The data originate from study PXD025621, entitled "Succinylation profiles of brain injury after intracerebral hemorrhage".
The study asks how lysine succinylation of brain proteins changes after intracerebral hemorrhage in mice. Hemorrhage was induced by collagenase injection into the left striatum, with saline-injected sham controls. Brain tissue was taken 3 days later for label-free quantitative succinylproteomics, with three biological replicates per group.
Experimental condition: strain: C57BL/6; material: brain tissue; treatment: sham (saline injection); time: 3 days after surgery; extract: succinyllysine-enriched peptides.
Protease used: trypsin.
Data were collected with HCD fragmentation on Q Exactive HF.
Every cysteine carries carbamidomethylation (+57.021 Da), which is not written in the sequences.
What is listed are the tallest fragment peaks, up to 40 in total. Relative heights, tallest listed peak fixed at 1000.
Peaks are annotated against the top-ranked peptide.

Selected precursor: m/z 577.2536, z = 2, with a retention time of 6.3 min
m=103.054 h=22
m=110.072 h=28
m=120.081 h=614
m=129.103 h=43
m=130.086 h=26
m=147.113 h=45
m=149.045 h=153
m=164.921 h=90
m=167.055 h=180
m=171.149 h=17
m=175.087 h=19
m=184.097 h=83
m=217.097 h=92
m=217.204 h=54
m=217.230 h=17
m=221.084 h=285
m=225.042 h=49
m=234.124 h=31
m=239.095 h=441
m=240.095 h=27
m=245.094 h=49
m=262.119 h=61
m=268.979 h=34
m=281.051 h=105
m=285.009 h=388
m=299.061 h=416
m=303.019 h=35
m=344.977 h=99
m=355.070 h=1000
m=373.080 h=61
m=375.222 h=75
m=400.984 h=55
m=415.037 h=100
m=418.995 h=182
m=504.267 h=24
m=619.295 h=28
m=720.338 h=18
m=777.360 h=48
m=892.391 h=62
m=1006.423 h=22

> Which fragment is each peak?
147.113 [y1 +K]; 375.222 [y2 +K[Succinyl]]; 504.267 [y3 +E]; 619.295 [y4 +D]; 720.338 [y5 +T]; 777.360 [y6 +G]; 892.391 [y7 +D]; 1006.423 [y8 +N]; 262.119 [b2 +FN]; 129.103 [y1-H2O]; 130.086 [y1-NH3]; 245.094 [b2-NH3]; 234.124 [a2]; 120.081 [immonium F]

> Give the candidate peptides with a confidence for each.
FNDGTDEK[Succinyl]K [0.99]

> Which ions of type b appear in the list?
b2.

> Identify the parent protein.
ATP synthase F(1) complex subunit alpha, mitochondrial (Atp5f1a, Q03265), residues 232 to 240.

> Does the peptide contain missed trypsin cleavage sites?
Missed cleavages: none.

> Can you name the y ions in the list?
y1, y2, y3, y4, y5, y6, y7 and y8.